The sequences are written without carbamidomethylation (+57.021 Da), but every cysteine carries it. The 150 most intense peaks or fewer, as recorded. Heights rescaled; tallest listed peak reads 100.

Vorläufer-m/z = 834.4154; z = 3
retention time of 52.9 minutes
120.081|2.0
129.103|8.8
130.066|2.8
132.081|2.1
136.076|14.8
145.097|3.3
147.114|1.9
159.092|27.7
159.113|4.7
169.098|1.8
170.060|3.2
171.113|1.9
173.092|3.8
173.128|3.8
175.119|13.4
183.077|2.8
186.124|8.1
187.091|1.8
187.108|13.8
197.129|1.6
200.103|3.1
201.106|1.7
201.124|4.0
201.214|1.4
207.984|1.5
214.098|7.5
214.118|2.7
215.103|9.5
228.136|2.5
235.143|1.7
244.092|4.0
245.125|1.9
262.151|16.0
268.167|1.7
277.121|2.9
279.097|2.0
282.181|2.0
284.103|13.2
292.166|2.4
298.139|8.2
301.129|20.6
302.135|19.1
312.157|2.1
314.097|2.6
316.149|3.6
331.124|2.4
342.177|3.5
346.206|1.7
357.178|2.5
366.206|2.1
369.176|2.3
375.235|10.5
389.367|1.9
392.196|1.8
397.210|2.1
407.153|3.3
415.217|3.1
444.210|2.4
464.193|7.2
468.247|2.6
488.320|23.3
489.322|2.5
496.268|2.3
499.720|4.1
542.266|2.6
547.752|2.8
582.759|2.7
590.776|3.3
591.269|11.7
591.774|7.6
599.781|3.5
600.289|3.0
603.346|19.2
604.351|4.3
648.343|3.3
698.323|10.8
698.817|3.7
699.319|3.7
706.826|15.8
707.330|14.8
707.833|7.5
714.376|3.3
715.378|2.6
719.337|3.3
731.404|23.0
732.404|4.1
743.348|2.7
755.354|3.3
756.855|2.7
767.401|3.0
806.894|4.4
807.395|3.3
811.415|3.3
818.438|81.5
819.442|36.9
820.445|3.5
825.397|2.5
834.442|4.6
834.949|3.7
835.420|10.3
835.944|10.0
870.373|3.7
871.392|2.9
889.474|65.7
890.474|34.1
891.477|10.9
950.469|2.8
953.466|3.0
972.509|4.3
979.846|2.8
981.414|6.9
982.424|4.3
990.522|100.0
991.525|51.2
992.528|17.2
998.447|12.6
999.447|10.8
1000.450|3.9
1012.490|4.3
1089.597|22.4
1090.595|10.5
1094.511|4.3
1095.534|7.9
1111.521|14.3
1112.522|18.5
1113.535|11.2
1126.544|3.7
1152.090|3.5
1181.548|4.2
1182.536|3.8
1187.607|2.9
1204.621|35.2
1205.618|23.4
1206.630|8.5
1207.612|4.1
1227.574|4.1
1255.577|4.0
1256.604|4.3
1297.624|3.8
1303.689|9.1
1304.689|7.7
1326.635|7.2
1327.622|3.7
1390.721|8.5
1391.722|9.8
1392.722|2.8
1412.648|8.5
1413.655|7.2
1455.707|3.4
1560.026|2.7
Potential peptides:
1. WNYKYDQLSVN[Deamidated]VTASQDLLSR (almost certain)
Elemental formula: C111H169N29O37
Matched intensity: 81%
Backbone bonds with an ion: 18 of 20
Protein's organism: Homo sapiens
Neutral mass: 2500.224 Da
Stretches of unproven order: W1-N2, K4-Y5
Annotated peaks:
175.119,y1
262.151,y2
375.235,y3
488.320,y4
603.346,y5
731.404,y6
366.206,y6^2
818.438,y7
889.474,y8
990.522,y9
1089.597,y10
1204.621,y11
1303.689,y12
1390.721,y13
301.129,b2
464.193,b3
755.354,b5
870.373,b6
998.447,b7
499.720,b7^2
1111.521,b8
599.781,b9^2
1297.624,b10
1412.648,b11
706.826,b11^2
806.894,b13^2
245.125,y2-NH3
714.376,y6-NH3
972.509,y9-H2O
284.103,b2-NH3
369.176,b5-H2O^2
981.414,b7-NH3
547.752,b8-NH3^2
590.776,b9-H2O^2
591.269,b9-NH3^2
145.097,int TA-CO
159.113,int SV-CO
169.098,int SV-H2O
173.092,int TA
173.128,int LS-CO
187.108,int SV
201.124,int LS
215.103,int VN[Deamidated]
244.092,int DQ
279.097,int YD
292.166,int YK
298.139,int N[Deamidated]VT-H2O
302.135,int SVN[Deamidated]
316.149,int N[Deamidated]VT
331.124,int SQD
357.178,int DQL
415.217,int LSVN[Deamidated]
444.210,int DQLS
136.076,Y immonium
159.092,W immonium
489.322,y4 isotope
591.774,b9-NH3^2 isotope
600.289,b9^2 isotope
604.351,y5 isotope
707.330,b11^2 isotope
707.833,b11^2 2nd isotope
715.378,y6-NH3 isotope
732.404,y6 isotope
807.395,b13^2 isotope
819.442,y7 isotope
820.445,y7 2nd isotope
890.474,y8 isotope
891.477,y8 2nd isotope
982.424,b7-NH3 isotope
991.525,y9 isotope
992.528,y9 2nd isotope
999.447,b7 isotope
1000.450,b7 2nd isotope
1090.595,y10 isotope
1112.522,b8 isotope
1113.535,b8 2nd isotope
1205.618,y11 isotope
1206.630,y11 2nd isotope
1304.689,y12 isotope
1391.722,y13 isotope
1392.722,y13 2nd isotope
1413.655,b11 isotope

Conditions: The sample was obtained from Homo sapiens. The digesting enzyme was trypsin. The fragments were produced by HCD.